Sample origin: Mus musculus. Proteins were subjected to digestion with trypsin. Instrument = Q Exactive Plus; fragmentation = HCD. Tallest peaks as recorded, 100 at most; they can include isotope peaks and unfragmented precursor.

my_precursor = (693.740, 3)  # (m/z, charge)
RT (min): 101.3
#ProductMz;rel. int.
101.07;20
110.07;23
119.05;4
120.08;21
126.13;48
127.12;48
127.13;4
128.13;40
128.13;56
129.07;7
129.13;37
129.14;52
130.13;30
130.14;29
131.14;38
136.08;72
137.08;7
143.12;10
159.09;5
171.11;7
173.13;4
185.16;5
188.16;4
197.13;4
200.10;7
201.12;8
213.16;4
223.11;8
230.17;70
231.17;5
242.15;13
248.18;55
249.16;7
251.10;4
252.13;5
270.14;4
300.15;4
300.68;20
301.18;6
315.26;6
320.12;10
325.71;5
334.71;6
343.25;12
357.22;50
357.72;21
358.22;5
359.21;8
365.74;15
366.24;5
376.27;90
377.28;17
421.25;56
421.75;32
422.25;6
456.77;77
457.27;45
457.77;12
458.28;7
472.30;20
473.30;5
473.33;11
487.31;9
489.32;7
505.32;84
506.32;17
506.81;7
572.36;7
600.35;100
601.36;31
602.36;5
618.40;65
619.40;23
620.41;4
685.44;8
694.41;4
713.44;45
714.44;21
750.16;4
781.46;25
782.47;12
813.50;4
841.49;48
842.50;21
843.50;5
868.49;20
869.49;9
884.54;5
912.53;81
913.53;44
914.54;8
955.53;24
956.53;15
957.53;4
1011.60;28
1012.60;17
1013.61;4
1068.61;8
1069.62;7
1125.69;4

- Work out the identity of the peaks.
  376.27: y1 +K(tmt) | 505.32: y2 +E | 618.40: y3 +L | 781.46: y4 +Y | 868.49: y5 +S | 955.53: y6 +S | 1068.61: y7 +L | 343.25: b1 +(tmt)-L | 472.30: b2 +E | 600.35: b3 +Q | 713.44: b4 +L | 841.49: b5 +Q | 912.53: b6 +A | 1011.60: b7 +V | 487.31: y2-H2O | 315.26: a1 | 572.36: a3 | 685.44: a4 | 813.50: a5 | 884.54: a6 | 143.12: AV-CO internal | 171.11: AV internal | 173.13: LS-CO internal | 185.16: VL-CO internal | 200.10: QA internal | 201.12: LS internal | 213.16: VL internal | 223.11: SY-CO internal | 242.15: QL internal | 251.10: SY internal | 101.07: imm. Q | 136.08: imm. Y | 230.17: intact tag | 126.13: tag reporter | 127.12: tag reporter | 127.13: tag reporter | 128.13: tag reporter | 128.13: tag reporter | 129.13: tag reporter | 129.14: tag reporter | 130.13: tag reporter | 130.14: tag reporter | 131.14: tag reporter | 137.08: imm. Y 13C | 231.17: intact tag 13C | 377.28: y1 13C | 473.30: b2 13C | 506.32: y2 13C | 601.36: b3 13C | 602.36: b3 13C2 | 619.40: y3 13C | 620.41: y3 13C2 | 714.44: b4 13C | 782.47: y4 13C | 842.50: b5 13C | 843.50: b5 13C2 | 869.49: y5 13C | 913.53: b6 13C | 914.54: b6 13C2 | 956.53: y6 13C | 957.53: y6 13C2 | 1012.60: b7 13C | 1013.61: b7 13C2 | 1069.62: y7 13C

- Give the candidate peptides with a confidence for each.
  (tmt)-LEQLQAVLSSYLEK(tmt) (99%)

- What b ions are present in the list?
  b1, b2, b3, b4, b5, b6 and b7.

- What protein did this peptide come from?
  WD repeat-containing protein 18 (Wdr18, Q4VBE8), residues 376 to 389.

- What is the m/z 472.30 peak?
  Assignment for m/z 472.30: b2, i.e. the first 2 residues (LE), charge 1+.